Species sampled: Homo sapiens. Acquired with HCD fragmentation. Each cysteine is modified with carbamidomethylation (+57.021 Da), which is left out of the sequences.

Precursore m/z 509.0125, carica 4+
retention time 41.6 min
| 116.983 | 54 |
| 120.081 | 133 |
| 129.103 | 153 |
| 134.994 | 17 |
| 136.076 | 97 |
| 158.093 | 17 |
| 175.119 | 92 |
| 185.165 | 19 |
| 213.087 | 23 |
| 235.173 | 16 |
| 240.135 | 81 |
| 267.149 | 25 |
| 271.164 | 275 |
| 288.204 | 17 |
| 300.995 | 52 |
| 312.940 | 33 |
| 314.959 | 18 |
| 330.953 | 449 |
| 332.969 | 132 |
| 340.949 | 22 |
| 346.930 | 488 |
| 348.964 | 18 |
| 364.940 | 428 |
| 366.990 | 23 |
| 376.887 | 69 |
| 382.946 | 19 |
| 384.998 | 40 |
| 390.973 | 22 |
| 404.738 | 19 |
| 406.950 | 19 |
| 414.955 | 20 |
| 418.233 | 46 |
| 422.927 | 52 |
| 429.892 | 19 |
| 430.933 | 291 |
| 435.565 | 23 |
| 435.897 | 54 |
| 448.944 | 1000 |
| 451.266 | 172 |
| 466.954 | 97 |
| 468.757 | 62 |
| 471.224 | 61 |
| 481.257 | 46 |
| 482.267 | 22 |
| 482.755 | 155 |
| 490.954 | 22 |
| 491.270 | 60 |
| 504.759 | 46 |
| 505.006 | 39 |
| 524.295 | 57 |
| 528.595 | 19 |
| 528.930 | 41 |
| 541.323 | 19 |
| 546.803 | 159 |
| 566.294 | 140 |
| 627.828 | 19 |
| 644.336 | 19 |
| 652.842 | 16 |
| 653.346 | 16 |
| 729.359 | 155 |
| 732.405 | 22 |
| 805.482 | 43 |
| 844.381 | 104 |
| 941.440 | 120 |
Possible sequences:
1. RRLDFFEKPDYDYLR | firm
PTMs: none | Chemical formula: C94H137N25O26 | Theoretical neutral mass: 2032.0167 Da | Precursor error: +2.1 ppm | Explained intensity: 32% | Bond coverage: 10 of 14 | Precursor neutral mass: 2032.021 Da | Stretches of unproven order: R1-D4
Assignments:
| 116.983 | 54 | (?)
| 120.081 | 133 | (imm. F)
| 129.103 | 153 | (?)
| 134.994 | 17 | (?)
| 136.076 | 97 | (imm. Y)
| 158.093 | 17 | (y1-NH3)
| 175.119 | 92 | (y1)
| 185.165 | 19 | (?)
| 213.087 | 23 | (?)
| 235.173 | 16 | (?)
| 240.135 | 81 | (?)
| 267.149 | 25 | (?)
| 271.164 | 275 | (b4²⁺)
| 288.204 | 17 | (y2)
| 300.995 | 52 | (?)
| 312.940 | 33 | (?)
| 314.959 | 18 | (?)
| 330.953 | 449 | (?)
| 332.969 | 132 | (?)
| 340.949 | 22 | (?)
| 346.930 | 488 | (?)
| 348.964 | 18 | (?)
| 364.940 | 428 | (?)
| 366.990 | 23 | (?)
| 376.887 | 69 | (?)
| 382.946 | 19 | (?)
| 384.998 | 40 | (?)
| 390.973 | 22 | (?)
| 404.738 | 19 | (?)
| 406.950 | 19 | (?)
| 414.955 | 20 | (?)
| 418.233 | 46 | (b6²⁺)
| 422.927 | 52 | (?)
| 429.892 | 19 | (?)
| 430.933 | 291 | (?)
| 435.565 | 23 | (b10³⁺)
| 435.897 | 54 | (?)
| 448.944 | 1000 | (?)
| 451.266 | 172 | (y3)
| 466.954 | 97 | (?)
| 468.757 | 62 | (?)
| 471.224 | 61 | (y7²⁺)
| 481.257 | 46 | (?)
| 482.267 | 22 | (?)
| 482.755 | 155 | (b7²⁺)
| 490.954 | 22 | (?)
| 491.270 | 60 | (?)
| 504.759 | 46 | (precursor-NH3⁴⁺)
| 505.006 | 39 | (precursor-NH3⁴⁺ iso1)
| 524.295 | 57 | (b4-NH3)
| 528.595 | 19 | (?)
| 528.930 | 41 | (?)
| 541.323 | 19 | (b4)
| 546.803 | 159 | (b8²⁺)
| 566.294 | 140 | (y4)
| 627.828 | 19 | (?)
| 644.336 | 19 | (b10-NH3²⁺)
| 652.842 | 16 | (b10²⁺)
| 653.346 | 16 | (b10²⁺ iso1)
| 729.359 | 155 | (y5)
| 732.405 | 22 | (?)
| 805.482 | 43 | (?)
| 844.381 | 104 | (y6)
| 941.440 | 120 | (y7)